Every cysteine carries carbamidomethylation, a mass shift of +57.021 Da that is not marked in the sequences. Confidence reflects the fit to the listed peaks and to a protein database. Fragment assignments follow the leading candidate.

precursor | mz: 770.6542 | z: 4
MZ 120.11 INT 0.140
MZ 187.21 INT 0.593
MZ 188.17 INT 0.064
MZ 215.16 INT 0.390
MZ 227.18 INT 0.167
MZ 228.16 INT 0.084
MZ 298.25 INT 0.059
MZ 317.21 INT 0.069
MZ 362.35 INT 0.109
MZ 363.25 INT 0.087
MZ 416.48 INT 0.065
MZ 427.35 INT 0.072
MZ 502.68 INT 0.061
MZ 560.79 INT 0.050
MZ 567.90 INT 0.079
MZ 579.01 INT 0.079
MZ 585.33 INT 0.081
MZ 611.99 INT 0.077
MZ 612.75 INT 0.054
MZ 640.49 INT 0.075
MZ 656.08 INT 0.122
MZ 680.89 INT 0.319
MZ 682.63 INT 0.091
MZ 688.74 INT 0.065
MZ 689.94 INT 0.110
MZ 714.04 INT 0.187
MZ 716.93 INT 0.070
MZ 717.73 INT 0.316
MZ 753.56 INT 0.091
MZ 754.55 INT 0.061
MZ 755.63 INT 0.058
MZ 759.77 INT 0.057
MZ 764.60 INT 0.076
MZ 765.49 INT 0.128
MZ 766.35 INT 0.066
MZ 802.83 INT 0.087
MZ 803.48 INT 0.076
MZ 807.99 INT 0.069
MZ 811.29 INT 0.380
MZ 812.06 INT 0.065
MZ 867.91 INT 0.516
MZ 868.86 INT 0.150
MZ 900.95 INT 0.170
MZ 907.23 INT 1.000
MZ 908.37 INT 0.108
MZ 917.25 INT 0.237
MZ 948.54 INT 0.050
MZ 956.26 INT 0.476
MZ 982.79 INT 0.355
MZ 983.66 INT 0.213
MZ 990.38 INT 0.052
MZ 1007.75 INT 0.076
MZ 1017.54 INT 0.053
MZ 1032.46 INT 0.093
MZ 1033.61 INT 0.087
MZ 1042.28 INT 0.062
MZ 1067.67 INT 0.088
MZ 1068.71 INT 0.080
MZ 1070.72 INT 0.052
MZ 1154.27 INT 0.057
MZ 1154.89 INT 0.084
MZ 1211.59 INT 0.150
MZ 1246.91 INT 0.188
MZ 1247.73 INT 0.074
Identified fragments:
m/z 1007.75: y8
m/z 560.79: y9++
m/z 753.56: y12++
m/z 811.29: y13++
m/z 867.91: y14++
m/z 917.25: y15++
m/z 982.79: y16++
m/z 1032.46: y17++
m/z 1067.67: y18++
m/z 1211.59: y21++
m/z 807.99: y21+++
m/z 1246.91: y22++
m/z 907.23: y24+++
m/z 956.26: y25+++
m/z 215.16: b2
m/z 362.35: b3
m/z 1017.54: b10
m/z 187.21: a2
m/z 803.48: a8
m/z 120.11: immonium F
Best match: TIFPEADGDAVMVIDQTRLPFAFELKR
ID confidence: 0.99
Mods: none; Chemical formula: C140H219N35O41S; Mass error: +0.9 ppm; Backbone bonds with an ion: 13 of 26; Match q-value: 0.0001; Species: Methylorubrum extorquens

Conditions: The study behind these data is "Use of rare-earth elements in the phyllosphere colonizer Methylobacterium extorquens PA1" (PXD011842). The sample is from Methylorubrum extorquens PA1. Sample details: strain: PA1; material: bacterial cells. Proteins were proteolysed with trypsin. Fragment spectra were generated by HCD and measured on Orbitrap Fusion. Expect fragment mass errors of up to 0.5 m/z.